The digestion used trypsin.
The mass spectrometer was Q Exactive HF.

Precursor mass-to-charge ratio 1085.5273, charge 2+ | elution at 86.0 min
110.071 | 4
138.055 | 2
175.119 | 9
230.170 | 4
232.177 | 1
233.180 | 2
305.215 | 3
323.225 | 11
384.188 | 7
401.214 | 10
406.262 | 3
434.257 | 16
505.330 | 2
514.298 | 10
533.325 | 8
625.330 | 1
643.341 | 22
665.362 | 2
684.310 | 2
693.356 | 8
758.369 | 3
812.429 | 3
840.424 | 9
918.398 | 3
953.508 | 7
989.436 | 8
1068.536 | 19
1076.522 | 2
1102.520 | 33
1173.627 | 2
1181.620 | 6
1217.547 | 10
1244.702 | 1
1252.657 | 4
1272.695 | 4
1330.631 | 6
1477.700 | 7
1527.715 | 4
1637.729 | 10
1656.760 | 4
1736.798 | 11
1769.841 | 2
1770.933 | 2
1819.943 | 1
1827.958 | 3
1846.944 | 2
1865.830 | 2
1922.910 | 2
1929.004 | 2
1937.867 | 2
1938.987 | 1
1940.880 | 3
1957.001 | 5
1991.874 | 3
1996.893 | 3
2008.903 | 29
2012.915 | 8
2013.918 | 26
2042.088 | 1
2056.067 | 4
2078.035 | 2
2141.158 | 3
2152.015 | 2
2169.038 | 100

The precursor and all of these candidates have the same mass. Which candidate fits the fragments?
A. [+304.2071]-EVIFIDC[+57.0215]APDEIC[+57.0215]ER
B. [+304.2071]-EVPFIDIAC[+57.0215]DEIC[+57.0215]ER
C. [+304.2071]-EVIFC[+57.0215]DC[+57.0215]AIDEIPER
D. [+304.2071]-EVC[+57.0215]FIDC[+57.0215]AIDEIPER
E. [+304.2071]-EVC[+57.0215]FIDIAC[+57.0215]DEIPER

E, i.e. [+304.2071]-EVC[+57.0215]FIDIAC[+57.0215]DEIPER. Matching b and y ions: 9 for A, 5 for B, 16 for C, 20 for D and 24 for E.

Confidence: 0.99
Interpreted peaks: 1102.520 = y9, 643.341 = y5, 1068.536 = b6, 434.257 = b1, 1736.798 = y14, 514.298 = y4, 1637.729 = y13, 401.214 = y3, 1217.547 = y10, 840.424 = b4, 175.119 = y1, 989.436 = y8, 533.325 = b2, 693.356 = b3, 953.508 = b5, 1477.700 = y12, 384.188 = y3-NH3, 1181.620 = b7, 1330.631 = y11, 1527.715 = b10, 1656.760 = b11, 1252.657 = b8, 918.398 = y7, 812.429 = a4, 406.262 = a1, 305.215 = whole tag, 758.369 = y6, 1769.841 = b12, 505.330 = a2, 665.362 = a3, 1076.522 = precursor-H2O²⁺, 625.330 = y5-H2O